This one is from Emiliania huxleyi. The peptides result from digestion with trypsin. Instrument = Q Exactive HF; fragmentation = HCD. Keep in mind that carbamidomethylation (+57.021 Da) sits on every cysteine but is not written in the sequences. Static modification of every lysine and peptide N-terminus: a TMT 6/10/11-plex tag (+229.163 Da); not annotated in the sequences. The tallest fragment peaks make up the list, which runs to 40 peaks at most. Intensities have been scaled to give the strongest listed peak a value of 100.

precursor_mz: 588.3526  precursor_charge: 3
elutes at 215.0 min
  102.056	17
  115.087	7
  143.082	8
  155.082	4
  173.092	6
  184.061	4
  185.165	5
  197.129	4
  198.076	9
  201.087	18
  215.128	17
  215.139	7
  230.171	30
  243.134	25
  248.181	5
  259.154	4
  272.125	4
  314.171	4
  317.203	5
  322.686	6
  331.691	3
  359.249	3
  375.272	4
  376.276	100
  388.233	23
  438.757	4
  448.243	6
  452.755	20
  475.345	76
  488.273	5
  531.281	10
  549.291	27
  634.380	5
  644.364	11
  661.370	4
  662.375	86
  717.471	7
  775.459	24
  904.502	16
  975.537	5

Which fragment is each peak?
{"376.276": "y1 +K", "475.345": "y2 +V", "717.471": "y4 +EL", "317.203": "b1 +S", "448.243": "b2 +M", "549.291": "b3 +T", "662.375": "b4 +L", "775.459": "b5 +L", "904.502": "b6 +E", "975.537": "b7 +A", "359.249": "y1-17", "531.281": "b3-18", "644.364": "b4-18", "634.380": "a4", "115.087": "internal AA-28", "143.082": "internal AA", "173.092": "internal EA-28", "197.129": "internal TL-18", "201.087": "internal EA", "215.139": "internal TL", "243.134": "internal LE", "272.125": "internal EAA", "314.171": "internal LEA", "102.056": "imm E", "230.171": "tag ion"}

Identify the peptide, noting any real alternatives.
{"SMTLLEAAELVK": "99%"}

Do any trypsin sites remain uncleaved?
None present.

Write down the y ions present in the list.
y1, y2 and y4.

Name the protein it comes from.
Uncharacterized protein (EMIHUDRAFT_415031, R1DMT6), residues 44 to 55; the same sequence is also encoded elsewhere (other genes: 1).

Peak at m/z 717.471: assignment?
m/z 717.471 is y4: the last 4 residues (ELVK), charge 1+.